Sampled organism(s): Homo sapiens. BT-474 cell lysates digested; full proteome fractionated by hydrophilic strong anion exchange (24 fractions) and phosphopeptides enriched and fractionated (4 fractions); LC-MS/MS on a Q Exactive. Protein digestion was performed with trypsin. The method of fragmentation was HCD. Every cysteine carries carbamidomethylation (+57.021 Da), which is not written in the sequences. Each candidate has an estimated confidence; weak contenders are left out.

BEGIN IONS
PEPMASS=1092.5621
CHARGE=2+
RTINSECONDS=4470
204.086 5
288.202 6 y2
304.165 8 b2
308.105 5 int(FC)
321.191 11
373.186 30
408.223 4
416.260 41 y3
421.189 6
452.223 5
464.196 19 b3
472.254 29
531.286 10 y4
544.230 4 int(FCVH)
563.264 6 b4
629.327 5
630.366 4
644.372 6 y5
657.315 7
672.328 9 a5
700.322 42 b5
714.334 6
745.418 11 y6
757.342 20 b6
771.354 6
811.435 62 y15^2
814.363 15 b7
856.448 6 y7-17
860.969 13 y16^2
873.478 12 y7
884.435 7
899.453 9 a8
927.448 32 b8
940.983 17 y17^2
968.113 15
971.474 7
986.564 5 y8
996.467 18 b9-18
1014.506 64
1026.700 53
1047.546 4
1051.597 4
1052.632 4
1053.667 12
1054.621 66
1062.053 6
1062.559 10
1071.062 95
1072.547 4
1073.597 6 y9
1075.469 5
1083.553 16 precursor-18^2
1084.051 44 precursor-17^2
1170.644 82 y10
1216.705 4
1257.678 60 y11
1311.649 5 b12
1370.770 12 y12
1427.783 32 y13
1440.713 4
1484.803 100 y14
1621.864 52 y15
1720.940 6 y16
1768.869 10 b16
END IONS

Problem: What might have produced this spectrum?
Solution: {"(carb)-IFCVHGGLSPSIQTLDQIR": "99%"}

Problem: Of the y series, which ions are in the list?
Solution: y2, y3, y4, y5, y6, y7, y8, y9, y10, y11, y12, y13, y14, y15, y16 and y17.

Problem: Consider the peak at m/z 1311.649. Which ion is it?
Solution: m/z 1311.649, ion b12, the first 12 residues (IFCVHGGLSPSI), charge 1+.